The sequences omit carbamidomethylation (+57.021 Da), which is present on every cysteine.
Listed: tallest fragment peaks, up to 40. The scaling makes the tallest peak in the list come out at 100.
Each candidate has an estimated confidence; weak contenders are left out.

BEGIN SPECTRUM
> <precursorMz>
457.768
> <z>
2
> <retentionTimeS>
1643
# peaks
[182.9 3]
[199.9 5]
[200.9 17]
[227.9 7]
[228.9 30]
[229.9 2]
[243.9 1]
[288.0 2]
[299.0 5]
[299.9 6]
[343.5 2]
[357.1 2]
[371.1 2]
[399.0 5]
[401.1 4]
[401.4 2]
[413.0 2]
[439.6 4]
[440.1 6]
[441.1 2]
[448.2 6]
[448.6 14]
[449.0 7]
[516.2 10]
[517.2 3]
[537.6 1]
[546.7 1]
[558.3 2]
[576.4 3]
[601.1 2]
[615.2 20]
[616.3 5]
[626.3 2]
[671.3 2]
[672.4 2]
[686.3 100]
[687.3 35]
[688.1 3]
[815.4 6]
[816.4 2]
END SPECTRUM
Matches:
* VEAVNAALK (good)
PTMs: none
Calculated monoisotopic mass: 913.5233 Da
Matched intensity: 76%
Bonds covered: 4 of 8
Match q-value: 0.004
Ion assignments: 200.9 is a2; 228.9 is b2; 299.9 is b3; 371.1 is a4; 399.0 is b4; 448.6 is parent-H2O^2+; 516.2 is y5; 517.2 is y5 iso1; 615.2 is y6; 616.3 is y6 iso1; 686.3 is y7; 687.3 is y7 iso1; 815.4 is y8; 816.4 is y8 iso1

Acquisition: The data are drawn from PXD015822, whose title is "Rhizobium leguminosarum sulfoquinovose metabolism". The sample analysed here came from Rhizobium cf. leguminosarum. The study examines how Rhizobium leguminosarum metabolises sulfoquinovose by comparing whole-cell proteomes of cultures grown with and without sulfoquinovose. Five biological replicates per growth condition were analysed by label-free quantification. The sample: material: whole cell lysate; treatment: sulfoquinovose. Enzymatic digestion was performed using trypsin. Mass spectrometer LTQ Orbitrap Elite, fragmentation CID. Fragments were measured at unit resolution, so match them within 0.5 m/z.